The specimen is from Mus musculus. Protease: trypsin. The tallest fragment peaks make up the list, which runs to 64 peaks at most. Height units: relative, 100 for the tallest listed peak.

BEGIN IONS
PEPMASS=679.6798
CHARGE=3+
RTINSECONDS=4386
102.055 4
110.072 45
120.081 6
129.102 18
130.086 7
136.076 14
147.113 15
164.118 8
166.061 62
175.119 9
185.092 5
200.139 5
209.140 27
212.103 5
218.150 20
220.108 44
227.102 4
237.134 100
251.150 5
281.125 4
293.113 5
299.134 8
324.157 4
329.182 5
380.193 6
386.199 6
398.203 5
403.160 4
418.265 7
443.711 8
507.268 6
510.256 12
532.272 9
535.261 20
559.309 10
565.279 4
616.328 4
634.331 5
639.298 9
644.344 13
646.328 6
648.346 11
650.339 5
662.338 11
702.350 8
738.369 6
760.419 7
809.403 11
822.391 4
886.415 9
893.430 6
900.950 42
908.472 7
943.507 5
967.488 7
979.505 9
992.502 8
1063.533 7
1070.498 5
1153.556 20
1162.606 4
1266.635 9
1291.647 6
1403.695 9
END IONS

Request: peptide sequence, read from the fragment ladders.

Precursor: m/z 679.6798; charge: 3+; neutral mass: 2036.018 Da.

The y series is read from the C-terminus and starts from water plus a proton (19.018):
y1 147.113: +128.095 = K
y2 218.150: +71.037 = A
y4 510.256: +292.106 = perhaps E + Y (order unknown)
y5 639.298: +129.042 = E
y6 738.369: +99.071 = V
y7 809.403: +71.034 = A
y8 908.472: +99.069 = V
y9 979.505: +71.033 = A
y? 1153.556: +174.051 = tentatively S + S
y? 1266.635: +113.079 = L/I
y? 1403.695: +137.060 = H
Step from the last y ion to MH+: 633.33 = a gap, left open

b ladder, read from the N-terminal end, beginning with a proton (1.007):
b2 237.134: +236.127 = perhaps H + V (order unknown)
b? 535.261: +298.127 = a gap, left open
b? 634.331: +99.070 = V

From these steps alone: [236.127 Da][298.127 Da]VHL[174.051 Da]AVAVE[292.106 Da]AK. Leu and Ile weigh the same, so both are written L.

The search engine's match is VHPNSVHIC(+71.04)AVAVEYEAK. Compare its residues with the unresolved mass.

236.127 Da is VH, whose residues add up to 236.127.
298.127 Da is PNS, whose residues add up to 298.128.
174.051 Da is C(+71.04), whose residues add up to 174.046.
292.106 Da is YE, whose residues add up to 292.106.
Whole peptide: calculated 2036.015 Da, measured 2036.018.

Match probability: 0.90
Annotated peaks: 237.134 -> b2 | 110.072 -> imm H | 900.950 -> y16^2 | 209.140 -> a2 | 218.150 -> y2 | 1153.556 -> y10 | 535.261 -> b5 | 129.102 -> y1-18 | 147.113 -> y1 | 136.076 -> imm Y | 510.256 -> y4 | 809.403 -> y7 | 648.346 -> int. PNSVHI | 639.298 -> y5 | 1403.695 -> y12 | 1266.635 -> y11 | 979.505 -> y9 | 299.134 -> int. PNS | 702.350 -> y12^2 | 130.086 -> y1-17 | 908.472 -> y8 | 738.369 -> y6 | 507.268 -> a5 | 386.199 -> b7^2 | 200.139 -> y2-18 | 650.339 -> b12^2 | 398.203 -> int. PNSV | 329.182 -> y3-18 | 251.150 -> int. HI | 212.103 -> int. PN | 293.113 -> int. EY | 634.331 -> b6 | 565.279 -> b10^2 | 281.125 -> int. PNS-18 | 102.055 -> imm E